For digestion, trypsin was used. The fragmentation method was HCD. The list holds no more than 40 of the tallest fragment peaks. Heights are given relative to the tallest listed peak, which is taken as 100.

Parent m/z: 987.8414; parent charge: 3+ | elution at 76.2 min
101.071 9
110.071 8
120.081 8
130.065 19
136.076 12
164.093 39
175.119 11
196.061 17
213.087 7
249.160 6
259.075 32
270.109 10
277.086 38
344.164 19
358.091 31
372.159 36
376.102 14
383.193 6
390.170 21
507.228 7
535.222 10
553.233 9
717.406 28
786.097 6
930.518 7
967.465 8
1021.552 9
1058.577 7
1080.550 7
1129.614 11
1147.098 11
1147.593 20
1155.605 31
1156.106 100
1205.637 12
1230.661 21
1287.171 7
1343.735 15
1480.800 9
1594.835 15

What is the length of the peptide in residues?
Length: 26 residues.

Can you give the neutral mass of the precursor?
The calculation (m/z − 1.00728) × 3 returns 2960.502 Da.

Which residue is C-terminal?
Arginine, written R.

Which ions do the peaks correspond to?
175.119 (y1), 717.406 (y6), 930.518 (y8), 1058.577 (y9), 1129.614 (y10), 1230.661 (y11), 1343.735 (y12), 1480.800 (y13), 1594.835 (y14), 1155.605 (y21²⁺), 277.086 (b2), 390.170 (b3), 553.233 (b4), 1147.098 (y21-NH3²⁺), 213.087 (b2-CH4SO), 259.075 (b2-H2O), 372.159 (b3-H2O), 535.222 (b4-H2O), 270.109 (internal-PGD), 383.193 (internal-PGDL), 101.071 (immonium Q), 110.071 (immonium H), 120.081 (immonium F), 136.076 (immonium Y), 1147.593 (y21-NH3²⁺ 13C)

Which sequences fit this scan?
EM[+15.9949]IYVPGDLFSVNHLTAQNVPNLFAR
Probability: 0.99

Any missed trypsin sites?
No missed sites.

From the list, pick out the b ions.
b2, b3 and b4.

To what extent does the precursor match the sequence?
Computed m/z 987.8358, giving +5.7 ppm error.

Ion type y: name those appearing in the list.
y1, y6, y8, y9, y10, y11, y12, y13, y14 and y21.